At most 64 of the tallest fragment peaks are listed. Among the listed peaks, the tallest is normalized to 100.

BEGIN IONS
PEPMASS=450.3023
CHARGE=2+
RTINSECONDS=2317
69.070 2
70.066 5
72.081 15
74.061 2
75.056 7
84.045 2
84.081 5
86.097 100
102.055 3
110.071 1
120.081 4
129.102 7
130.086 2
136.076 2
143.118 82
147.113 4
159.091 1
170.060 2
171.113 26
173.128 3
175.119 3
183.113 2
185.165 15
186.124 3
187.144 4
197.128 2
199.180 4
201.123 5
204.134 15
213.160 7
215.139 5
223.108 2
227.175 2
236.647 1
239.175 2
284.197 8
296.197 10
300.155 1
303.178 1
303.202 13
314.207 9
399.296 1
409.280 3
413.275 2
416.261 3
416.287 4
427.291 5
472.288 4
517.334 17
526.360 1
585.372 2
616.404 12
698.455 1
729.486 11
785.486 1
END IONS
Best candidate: GILVTLVGK - 99%
Modified residues: none
Molecular formula: C42H78N10O11
Calculated mass: 898.5852 Da
Explained intensity: 88%
Backbone bonds with an ion: 7 of 8
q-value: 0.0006
Neutral mass: 898.590 Da
Order not shown by the fragments: G1-I2
Labelled peaks: 147.113 y1 +K, 204.134 y2 +G, 303.202 y3 +V, 416.287 y4 +L, 517.334 y5 +T, 616.404 y6 +V, 729.486 y7 +L, 171.113 b2 +GI, 284.197 b3 +L, 129.102 y1-H2O, 130.086 y1-NH3, 186.124 y2-H2O, 413.275 y8-NH3^2, 143.118 a2, 173.128 int. VT-CO, 183.113 int. VT-H2O, 185.165 int. LV-CO, 187.144 int. TL-CO, 197.128 int. TL-H2O, 199.180 int. IL-CO, 201.123 int. VT, 213.160 int. LV, 215.139 int. TL, 227.175 int. IL, 296.197 int. LVT-H2O, 314.207 int. LVT, 427.291 int. ILVT, 72.081 immonium V, 74.061 immonium T, 84.081 immonium K-NH3, 86.097 immonium L/I

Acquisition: Recorded for this sample: organism: SEM1b microbial consortium (Ruminiclostridium thermocellum, Coprothermobacter proteolyticus, Methanothermobacter thermautotrophicus and others); material: cells from culture; medium: spruce cellulose medium; time: 23 h. Proteins were cut into peptides with trypsin. Measured on Q Exactive (HCD).